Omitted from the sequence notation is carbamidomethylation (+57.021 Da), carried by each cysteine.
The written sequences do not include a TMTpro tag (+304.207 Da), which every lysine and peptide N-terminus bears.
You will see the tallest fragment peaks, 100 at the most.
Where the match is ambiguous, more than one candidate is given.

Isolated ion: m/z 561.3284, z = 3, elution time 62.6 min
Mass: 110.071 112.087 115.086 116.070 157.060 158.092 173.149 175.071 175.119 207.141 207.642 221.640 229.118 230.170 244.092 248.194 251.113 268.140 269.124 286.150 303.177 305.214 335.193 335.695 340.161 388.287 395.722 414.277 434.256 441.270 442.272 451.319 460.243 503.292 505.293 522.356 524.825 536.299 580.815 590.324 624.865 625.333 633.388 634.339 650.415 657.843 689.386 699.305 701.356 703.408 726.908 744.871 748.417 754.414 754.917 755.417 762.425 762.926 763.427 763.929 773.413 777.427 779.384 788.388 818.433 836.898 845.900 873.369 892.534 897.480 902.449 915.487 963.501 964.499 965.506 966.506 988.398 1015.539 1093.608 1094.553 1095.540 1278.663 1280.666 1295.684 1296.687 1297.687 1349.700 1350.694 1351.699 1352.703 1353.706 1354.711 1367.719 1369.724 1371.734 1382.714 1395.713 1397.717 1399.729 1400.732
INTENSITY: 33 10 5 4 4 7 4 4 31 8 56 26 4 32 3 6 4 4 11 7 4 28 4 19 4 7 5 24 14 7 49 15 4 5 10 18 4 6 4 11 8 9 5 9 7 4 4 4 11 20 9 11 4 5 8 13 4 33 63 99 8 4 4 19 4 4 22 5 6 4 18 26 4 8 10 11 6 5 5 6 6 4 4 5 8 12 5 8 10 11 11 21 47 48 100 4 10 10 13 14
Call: EAERELQAK (highly likely)
PTMs: only the fixed ones
Calculated mass: 1680.9656 Da
Precursor error: -1.3 ppm
Matched intensity: 13%
Bond coverage: 8 of 8
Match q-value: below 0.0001
Protein: Septin-10 (SEPTIN10, Q9P0V9)
Species: Homo sapiens
Order not shown by the fragments: none
What each peak is: 305.214 [whole tag]; 902.449 [b5-NH3+]; 522.356 [y2+]; 451.319 [y1+]; 434.256 [b1+]; 505.293 [b2+]; 112.087 [Imm-R-NH3]; 634.339 [b3+]; 773.413 [b4-NH3+]; 624.865 [y8++]; 650.415 [y3+]; 892.534 [y5+]; 395.722 [b4++]; 633.388 [y3-NH3+]; 1015.539 [b6-NH3+]; 524.825 [y6++]; 460.243 [b5++]; 580.815 [b7++]
Apparently also in the isolation window: HLDSSSNERPDISSIQR, 4+, precursor 562.04. Ions: 175.119 [y1+]; 303.177 [y2+]; 503.292 [y4+]; 590.324 [y5+]; 703.408 [y6+]; 818.433 [y7+]; 915.487 [y8+]

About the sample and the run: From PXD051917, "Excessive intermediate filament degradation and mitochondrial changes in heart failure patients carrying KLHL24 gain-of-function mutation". Source organism: Homo sapiens. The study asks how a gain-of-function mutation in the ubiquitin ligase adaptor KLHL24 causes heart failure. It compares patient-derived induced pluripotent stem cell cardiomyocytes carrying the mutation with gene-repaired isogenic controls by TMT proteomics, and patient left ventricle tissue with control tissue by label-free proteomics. The proteins underwent trypsin digestion. Spectra were recorded on Orbitrap Exploris 480 using HCD fragmentation.